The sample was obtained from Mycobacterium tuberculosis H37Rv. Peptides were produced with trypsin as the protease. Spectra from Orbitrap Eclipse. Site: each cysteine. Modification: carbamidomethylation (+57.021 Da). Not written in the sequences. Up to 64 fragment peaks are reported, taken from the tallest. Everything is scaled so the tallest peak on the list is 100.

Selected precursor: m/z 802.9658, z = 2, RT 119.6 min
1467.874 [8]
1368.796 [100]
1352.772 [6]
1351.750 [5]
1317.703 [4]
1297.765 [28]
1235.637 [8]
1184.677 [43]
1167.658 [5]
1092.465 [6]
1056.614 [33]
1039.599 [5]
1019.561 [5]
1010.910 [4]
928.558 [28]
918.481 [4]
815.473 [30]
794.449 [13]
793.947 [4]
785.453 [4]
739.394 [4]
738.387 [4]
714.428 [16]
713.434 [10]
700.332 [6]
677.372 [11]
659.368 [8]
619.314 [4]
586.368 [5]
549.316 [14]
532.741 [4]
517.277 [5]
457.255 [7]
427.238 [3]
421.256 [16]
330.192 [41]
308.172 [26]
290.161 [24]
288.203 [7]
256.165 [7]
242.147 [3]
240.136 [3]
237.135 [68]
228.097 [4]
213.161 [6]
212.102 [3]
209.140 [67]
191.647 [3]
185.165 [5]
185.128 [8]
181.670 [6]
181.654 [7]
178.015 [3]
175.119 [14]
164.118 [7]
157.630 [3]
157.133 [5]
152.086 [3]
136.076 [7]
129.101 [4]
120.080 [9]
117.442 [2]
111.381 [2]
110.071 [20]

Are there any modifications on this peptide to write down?
Negative.

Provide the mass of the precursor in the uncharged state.
Neutral mass = 2 × (m/z − 1.00728) = 1603.917 Da.

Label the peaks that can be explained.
[(110.071, "H immonium"), (157.133, "internal AL-CO"), (175.119, "y1"), (185.128, "internal AL"), (185.165, "internal VI-CO"), (209.140, "a2"), (213.161, "internal VI"), (237.135, "b2"), (288.203, "y2"), (290.161, "b3-H2O"), (308.172, "b3"), (421.256, "b4"), (549.316, "b5"), (586.368, "y5"), (659.368, "b13 2+"), (677.372, "b6"), (714.428, "y7"), (794.449, "precursor-NH3 2+"), (815.473, "y8"), (928.558, "y9"), (1019.561, "b10"), (1039.599, "y10-NH3"), (1056.614, "y10"), (1167.658, "y11-NH3"), (1184.677, "y11"), (1297.765, "y12"), (1368.796, "y13"), (1467.874, "y14")]

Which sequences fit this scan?
HVALQQLTGAQAVIR [very high]

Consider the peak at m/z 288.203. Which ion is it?
m/z 288.203 represents y2, namely the last 2 residues (IR), charge 1+.

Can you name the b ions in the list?
b2, b3, b4, b5, b6, b10 and b13.